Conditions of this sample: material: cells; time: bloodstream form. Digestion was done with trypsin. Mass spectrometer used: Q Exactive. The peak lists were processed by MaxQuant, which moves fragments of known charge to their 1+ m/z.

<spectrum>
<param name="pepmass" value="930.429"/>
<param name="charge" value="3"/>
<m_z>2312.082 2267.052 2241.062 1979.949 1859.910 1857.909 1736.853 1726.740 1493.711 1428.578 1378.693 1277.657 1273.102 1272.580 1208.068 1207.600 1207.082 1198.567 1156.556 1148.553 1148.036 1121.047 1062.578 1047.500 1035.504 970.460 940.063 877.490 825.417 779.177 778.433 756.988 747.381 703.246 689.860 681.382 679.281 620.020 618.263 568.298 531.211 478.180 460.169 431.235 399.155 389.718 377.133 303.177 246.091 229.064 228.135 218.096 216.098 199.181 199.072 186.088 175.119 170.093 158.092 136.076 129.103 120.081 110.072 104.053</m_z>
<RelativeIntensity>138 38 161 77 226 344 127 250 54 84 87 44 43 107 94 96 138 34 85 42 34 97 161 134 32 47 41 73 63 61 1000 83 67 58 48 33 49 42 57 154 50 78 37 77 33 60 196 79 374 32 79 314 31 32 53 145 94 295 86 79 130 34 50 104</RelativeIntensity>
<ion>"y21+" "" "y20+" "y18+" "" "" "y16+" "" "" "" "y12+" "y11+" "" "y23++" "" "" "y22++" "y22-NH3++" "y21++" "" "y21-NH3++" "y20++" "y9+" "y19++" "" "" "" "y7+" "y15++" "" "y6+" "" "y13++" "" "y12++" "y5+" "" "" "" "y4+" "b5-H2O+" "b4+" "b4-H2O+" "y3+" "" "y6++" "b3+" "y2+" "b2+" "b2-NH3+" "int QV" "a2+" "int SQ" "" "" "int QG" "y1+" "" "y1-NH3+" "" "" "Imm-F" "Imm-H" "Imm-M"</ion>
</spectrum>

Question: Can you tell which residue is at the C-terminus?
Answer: The residue is arginine (R).

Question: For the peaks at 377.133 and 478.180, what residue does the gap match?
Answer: The gap is 101.047, which matches threonine (T), residue mass 101.048.

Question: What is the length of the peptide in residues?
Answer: Its length is 25 residues.

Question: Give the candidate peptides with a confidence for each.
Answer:
- NMMTAFNNESGVDTSQGQVPLHQQR	confident, 99%

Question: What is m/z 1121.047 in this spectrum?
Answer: The signal at m/z 1121.047 corresponds to y20++, namely the last 20 residues (FNNESGVDTSQGQVPLHQQR), charge 2+.

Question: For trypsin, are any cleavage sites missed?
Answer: No, none.

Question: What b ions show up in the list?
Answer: b2, b3 and b4.

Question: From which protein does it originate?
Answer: Protein YIPF (Tb09.160.0840, Q38FV3), residues 156 to 180.